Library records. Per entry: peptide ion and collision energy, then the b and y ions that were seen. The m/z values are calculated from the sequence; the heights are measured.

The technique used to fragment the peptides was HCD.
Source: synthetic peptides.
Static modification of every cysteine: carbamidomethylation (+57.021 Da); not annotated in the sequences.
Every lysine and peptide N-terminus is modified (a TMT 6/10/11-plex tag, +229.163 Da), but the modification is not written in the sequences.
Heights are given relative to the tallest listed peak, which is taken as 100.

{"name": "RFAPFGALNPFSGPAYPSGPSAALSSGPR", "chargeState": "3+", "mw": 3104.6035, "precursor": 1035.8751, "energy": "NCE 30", "peakList": {"1183.607": [100, "y13"], "880.478": [47, "b15++"], "962.009": [44, "b16++"], "602.345": [26, "b9++"], "1203.684": [23, "b9"], "796.433": [20, "b13++"], "592.307": [19, "y13++"], "767.922": [15, "b12++"], "724.406": [14, "b11++"], "999.522": [11, "y11"], "1346.670": [11, "y14"], "673.839": [9, "y14++"], "1086.554": [9, "y12"], "650.872": [8, "b10++"], "942.500": [8, "y10"], "951.971": [8, "y20++"], "1514.760": [8, "y16"], "757.884": [7, "y16++"], "1571.781": [7, "y17"], "1089.641": [6, "b8"], "1591.858": [6, "b13"], "1658.813": [6, "y18"], "545.324": [5, "b8++"], "844.959": [5, "b14++"], "1534.837": [5, "b12"], "604.377": [4, "b3"], "687.378": [4, "y7"], "1054.052": [4, "b18++"], "1447.805": [4, "b11"], "503.257": [3, "y5"], "616.341": [3, "y6"], "786.394": [3, "y17++"], "845.448": [3, "y9"], "976.557": [3, "b7"], "1417.707": [3, "y15"], "1923.011": [3, "b16"], "471.754": [2, "y10++"], "488.782": [2, "b7++"], "1010.536": [2, "b17++"], "1082.562": [2, "b19++"], "1759.948": [2, "b15"], "1902.934": [2, "y20"], "329.193": [1, "y3"], "386.271": [1, "b1"], "416.225": [1, "y4"], "848.498": [1, "b5"], "905.519": [1, "b6"], "1245.642": [1, "b23++"], "1251.624": [1, "y26++"], "1805.882": [1, "y19"]}}

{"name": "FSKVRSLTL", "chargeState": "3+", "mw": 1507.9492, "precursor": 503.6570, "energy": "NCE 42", "peakList": {"411.268": [100, "b3++"], "460.802": [53, "b4++"], "233.150": [43, "y2"], "132.102": [31, "y1"], "377.239": [24, "b1"], "566.866": [20, "y8++"], "589.367": [19, "y5"], "538.853": [9, "b5++"], "464.271": [8, "b2"], "582.369": [5, "b6++"], "688.435": [4, "y6"], "689.435": [4, "b8++"], "523.350": [1, "y7++"]}}

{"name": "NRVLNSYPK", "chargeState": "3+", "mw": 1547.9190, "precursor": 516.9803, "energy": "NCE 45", "peakList": {"473.328": [100, "y2"], "376.276": [74, "y1"], "250.661": [20, "b2++"], "1049.619": [16, "y7"], "413.758": [15, "b5++"], "525.313": [15, "y7++"], "457.274": [13, "b6++"], "237.168": [11, "y2++"], "344.213": [10, "b1"], "913.542": [8, "b6"], "500.314": [6, "b2"], "636.392": [6, "y3"], "826.510": [6, "b5"], "723.424": [5, "y4"], "356.737": [4, "b4++"], "837.467": [4, "y5"], "300.195": [3, "b3++"], "599.383": [3, "b3"]}}

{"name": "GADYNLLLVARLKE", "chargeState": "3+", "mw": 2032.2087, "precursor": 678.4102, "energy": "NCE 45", "peakList": {"750.362": [100, "b5"], "473.256": [85, "b3"], "863.446": [45, "b6"], "636.319": [30, "b4"], "618.402": [20, "y3"], "505.318": [19, "y2"], "287.192": [17, "b1"], "358.229": [14, "b2"], "976.530": [13, "b7"], "944.609": [10, "y6"], "780.987": [8, "y11++"], "1170.777": [8, "y8"], "253.163": [7, "y2++"], "148.060": [6, "y1"], "845.541": [6, "y5"]}}

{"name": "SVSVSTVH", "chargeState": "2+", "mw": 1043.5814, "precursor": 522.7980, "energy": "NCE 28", "peakList": {"156.077": [100, "y1"], "889.519": [40, "b7"], "790.451": [32, "b6"], "255.145": [15, "y2"], "689.403": [9, "b5"], "602.371": [8, "b4"], "503.303": [4, "b3"], "356.193": [3, "y3"], "443.225": [3, "y4"], "416.271": [2, "b2"], "317.202": [1, "b1"], "728.394": [1, "y7"]}}